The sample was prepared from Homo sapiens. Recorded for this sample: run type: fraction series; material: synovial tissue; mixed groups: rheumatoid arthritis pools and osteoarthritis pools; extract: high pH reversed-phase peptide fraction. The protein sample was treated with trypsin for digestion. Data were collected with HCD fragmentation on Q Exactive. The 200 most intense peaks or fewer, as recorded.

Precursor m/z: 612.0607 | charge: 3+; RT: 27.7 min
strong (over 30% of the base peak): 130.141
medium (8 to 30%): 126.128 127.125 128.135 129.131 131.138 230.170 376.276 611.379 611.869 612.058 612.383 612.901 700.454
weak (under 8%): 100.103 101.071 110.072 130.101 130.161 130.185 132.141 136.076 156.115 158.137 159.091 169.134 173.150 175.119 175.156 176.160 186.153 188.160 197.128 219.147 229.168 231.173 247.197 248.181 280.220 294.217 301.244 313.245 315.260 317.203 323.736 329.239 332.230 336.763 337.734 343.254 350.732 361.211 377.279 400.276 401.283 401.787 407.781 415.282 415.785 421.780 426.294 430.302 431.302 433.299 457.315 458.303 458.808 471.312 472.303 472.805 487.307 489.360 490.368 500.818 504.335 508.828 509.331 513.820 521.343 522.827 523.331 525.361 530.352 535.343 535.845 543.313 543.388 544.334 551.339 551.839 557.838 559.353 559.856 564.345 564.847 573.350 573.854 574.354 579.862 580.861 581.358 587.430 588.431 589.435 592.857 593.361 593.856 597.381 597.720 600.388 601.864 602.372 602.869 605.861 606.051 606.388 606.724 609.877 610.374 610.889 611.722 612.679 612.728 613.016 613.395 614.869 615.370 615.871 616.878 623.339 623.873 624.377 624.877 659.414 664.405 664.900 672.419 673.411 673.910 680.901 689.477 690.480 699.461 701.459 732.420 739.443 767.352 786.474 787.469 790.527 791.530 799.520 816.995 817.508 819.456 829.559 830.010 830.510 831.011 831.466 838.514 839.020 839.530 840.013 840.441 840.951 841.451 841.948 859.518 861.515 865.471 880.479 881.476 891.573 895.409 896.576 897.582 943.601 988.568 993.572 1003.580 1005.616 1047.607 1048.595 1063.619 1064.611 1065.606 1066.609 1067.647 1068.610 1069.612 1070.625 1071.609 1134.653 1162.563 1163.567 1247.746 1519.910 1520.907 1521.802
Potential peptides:
  [TMT6plex]-K[TMT6plex]IENTTTVLK[TMT6plex] 99%
Mods: a TMT 6/10/11-plex tag on the N-terminus, a TMT 6/10/11-plex tag on K1 and a TMT 6/10/11-plex tag on K10; Theoretical neutral mass: 1833.1544 Da; Taxon: Homo sapiens
Annotation: 376.276 -> y1+ | 489.360 -> y2+ | 588.431 -> y3+ | 689.477 -> y4+ | 790.527 -> y5+ | 891.573 -> y6+ | 1005.616 -> y7+ | 1134.653 -> y8+ | 1247.746 -> y9+ | 587.430 -> b1+ | 294.217 -> b1++ | 829.559 -> b3+ | 415.282 -> b3++ | 943.601 -> b4+ | 472.303 -> b4++ | 522.827 -> b5++ | 573.350 -> b6++ | 623.873 -> b7++ | 673.411 -> b8++ | 513.820 -> b5-H2O++ | 564.345 -> b6-H2O++ | 614.869 -> b7-H2O++ | 664.405 -> b8-H2O++ | 606.051 -> precursor-H2O+++ | 606.388 -> precursor-NH3+++ | 612.058 -> precursor+++ | 230.170 -> cleaved tag | 126.128 -> tag reporter | 127.125 -> tag reporter | 128.135 -> tag reporter | 129.131 -> tag reporter | 130.141 -> tag reporter | 131.138 -> tag reporter | 132.141 -> tag reporter isotope | 231.173 -> cleaved tag isotope | 377.279 -> y1+ isotope | 415.785 -> b3++ isotope | 472.805 -> b4++ isotope | 490.368 -> y2+ isotope | 523.331 -> b5++ isotope | 564.847 -> b6-H2O++ isotope | 573.854 -> b6++ isotope | 574.354 -> b6++ 2nd isotope | 589.435 -> y3+ isotope | 606.724 -> precursor-NH3+++ isotope | 615.370 -> b7-H2O++ isotope | 615.871 -> b7-H2O++ 2nd isotope | 624.377 -> b7++ isotope | 624.877 -> b7++ 2nd isotope | 673.910 -> b8++ isotope | 690.480 -> y4+ isotope | 791.530 -> y5+ isotope